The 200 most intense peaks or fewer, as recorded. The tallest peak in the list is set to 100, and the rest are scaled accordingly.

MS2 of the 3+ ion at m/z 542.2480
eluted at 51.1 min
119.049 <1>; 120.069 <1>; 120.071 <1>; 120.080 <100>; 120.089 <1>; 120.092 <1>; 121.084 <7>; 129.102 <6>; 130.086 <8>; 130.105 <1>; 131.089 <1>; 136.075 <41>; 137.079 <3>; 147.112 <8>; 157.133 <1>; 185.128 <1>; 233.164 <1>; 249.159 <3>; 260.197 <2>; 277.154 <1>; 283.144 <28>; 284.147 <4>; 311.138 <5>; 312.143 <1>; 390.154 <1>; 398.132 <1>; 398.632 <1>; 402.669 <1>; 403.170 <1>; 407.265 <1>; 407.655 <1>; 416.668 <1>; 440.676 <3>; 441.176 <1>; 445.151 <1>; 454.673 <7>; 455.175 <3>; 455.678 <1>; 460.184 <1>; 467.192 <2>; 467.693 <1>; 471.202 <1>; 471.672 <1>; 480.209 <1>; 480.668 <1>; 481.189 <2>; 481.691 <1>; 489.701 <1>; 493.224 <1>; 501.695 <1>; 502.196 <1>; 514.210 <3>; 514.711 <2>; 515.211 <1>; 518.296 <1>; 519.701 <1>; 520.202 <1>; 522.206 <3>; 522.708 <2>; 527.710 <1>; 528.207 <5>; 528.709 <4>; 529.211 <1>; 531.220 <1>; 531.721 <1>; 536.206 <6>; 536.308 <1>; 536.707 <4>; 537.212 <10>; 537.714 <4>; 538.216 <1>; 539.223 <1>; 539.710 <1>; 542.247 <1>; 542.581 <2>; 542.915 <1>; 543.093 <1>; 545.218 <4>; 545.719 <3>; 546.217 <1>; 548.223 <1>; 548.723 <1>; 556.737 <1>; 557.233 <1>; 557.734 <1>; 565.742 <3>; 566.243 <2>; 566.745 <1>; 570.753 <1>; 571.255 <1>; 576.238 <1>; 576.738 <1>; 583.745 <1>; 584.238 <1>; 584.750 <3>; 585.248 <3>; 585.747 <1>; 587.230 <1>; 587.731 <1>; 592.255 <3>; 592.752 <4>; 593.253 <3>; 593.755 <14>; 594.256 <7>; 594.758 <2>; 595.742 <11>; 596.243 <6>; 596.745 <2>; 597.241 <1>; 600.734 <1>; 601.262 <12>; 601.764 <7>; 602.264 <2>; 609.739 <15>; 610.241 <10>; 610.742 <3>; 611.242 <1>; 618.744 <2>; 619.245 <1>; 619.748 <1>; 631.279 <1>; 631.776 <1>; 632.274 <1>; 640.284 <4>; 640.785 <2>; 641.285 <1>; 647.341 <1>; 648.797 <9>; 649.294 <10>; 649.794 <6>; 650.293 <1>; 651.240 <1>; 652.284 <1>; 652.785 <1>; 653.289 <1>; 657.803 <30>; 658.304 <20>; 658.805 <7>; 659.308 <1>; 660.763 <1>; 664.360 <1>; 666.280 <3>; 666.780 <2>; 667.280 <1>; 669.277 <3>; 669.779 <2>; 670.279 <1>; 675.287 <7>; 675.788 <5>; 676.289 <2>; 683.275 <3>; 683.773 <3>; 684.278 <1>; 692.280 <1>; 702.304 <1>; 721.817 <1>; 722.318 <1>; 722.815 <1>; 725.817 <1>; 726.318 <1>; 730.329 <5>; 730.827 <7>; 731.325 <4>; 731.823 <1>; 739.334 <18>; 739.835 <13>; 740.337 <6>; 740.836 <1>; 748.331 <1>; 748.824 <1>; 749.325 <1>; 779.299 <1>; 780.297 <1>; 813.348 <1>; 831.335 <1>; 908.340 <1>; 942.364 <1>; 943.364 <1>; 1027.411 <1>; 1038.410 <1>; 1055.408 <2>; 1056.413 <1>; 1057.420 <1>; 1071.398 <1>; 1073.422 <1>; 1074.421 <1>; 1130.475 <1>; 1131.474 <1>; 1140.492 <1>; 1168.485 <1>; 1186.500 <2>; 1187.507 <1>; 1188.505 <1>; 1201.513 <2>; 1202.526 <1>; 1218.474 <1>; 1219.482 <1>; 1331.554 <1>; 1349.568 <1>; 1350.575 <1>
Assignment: FYLAGNQEQEFLK and a calcium ion in place of two protons (+37.947 Da), position not fixed by the fragments, 90%
Measured neutral mass: 1623.722 Da
Fragment assignments:
120.080 imm F
121.084 imm F 13C
129.102 y1-H2O
130.086 y1-NH3
130.105 y1-H2O 13C
131.089 y1-NH3 13C
136.075 imm Y
137.079 imm Y 13C
147.112 y1
157.133 internal LA-CO
185.128 internal LA
249.159 internal YL-CO
260.197 y2
277.154 internal YL
283.144 a2
284.147 a2 13C
311.138 b2
312.143 b2 13C
407.265 y3
471.202 y7-H2O(2+)
480.209 y7(2+)
493.224 y12(3+)
518.296 y4-H2O
536.308 y4
542.247 p(3+)
542.581 p(3+) 13C
542.915 p(3+) 13C2
556.737 y9-H2O(2+)
557.233 y9-H2O(2+) 13C
557.734 y9-H2O(2+) 13C2
565.742 y9(2+)
566.243 y9(2+) 13C
566.745 y9(2+) 13C2
592.255 y10-H2O(2+)
592.752 y10-NH3(2+)
593.253 y10-NH3(2+) 13C
601.262 y10(2+)
601.764 y10(2+) 13C
602.264 y10(2+) 13C2
647.341 y5-NH3
648.797 y11-H2O(2+)
649.294 b6-NH3
650.293 b6-NH3 13C
657.803 y11(2+)
658.304 y11(2+) 13C
658.805 y11(2+) 13C2
659.308 y11(2+) 13C3
664.360 y5
730.329 y12-H2O(2+)
730.827 y12-NH3(2+)
731.325 y12-NH3(2+) 13C
731.823 y12-NH3(2+) 13C2
739.334 y12(2+)
739.835 y12(2+) 13C
740.337 y12(2+) 13C2
740.836 y12(2+) 13C3
813.348 y6-H2O
1130.475 y9
1131.474 y9 13C
1201.513 y10
1202.526 y10 13C
1218.474 b10
1219.482 b10 13C

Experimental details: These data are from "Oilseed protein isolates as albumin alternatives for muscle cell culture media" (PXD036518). The study tests bulk oilseed protein isolates from rapeseed, cottonseed and soybean as cheap replacements for recombinant albumin in serum-free media for bovine muscle stem cells. The isolates were characterized by shotgun proteomics to relate their protein composition to their function in culture. Experimental condition: organism: Glycine max; material: soybean protein isolate; extract: alkaline extraction, acid precipitation, soluble at pH 7.2, ultrafiltration 3 kDa. Proteolysis was carried out with trypsin. Data were collected with HCD fragmentation on Orbitrap Exploris 480.